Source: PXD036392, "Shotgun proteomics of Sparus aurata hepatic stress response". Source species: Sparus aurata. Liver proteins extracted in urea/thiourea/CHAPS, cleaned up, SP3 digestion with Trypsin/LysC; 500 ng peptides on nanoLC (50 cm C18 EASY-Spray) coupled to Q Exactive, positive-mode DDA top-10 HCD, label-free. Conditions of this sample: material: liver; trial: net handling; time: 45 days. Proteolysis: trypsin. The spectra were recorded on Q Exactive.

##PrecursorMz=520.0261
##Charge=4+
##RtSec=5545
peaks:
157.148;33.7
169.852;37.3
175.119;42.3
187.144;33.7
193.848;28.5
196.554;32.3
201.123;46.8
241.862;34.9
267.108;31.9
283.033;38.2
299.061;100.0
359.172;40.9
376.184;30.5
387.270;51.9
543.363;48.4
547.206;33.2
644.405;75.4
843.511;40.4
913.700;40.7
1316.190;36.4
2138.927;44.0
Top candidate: EHHQTFLDLNPTTGVIVR
How sure: 0.90
Could also be: none close
Molecular formula: C92H145N27O28
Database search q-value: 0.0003
Protein match: Lysosome membrane protein 2-like (LOC115592573, A0A671V3F1)
Position in protein: 366-383
Precursor neutral mass: 2076.075 Da
Order not fixed by the main ion series: E1-H2, H3-T12, G14-V15, I16-V17
Explained peaks:
175.119,y_1
267.108,b_2
376.184,internal FLD
387.270,y_3
543.363,y_5
644.405,y_6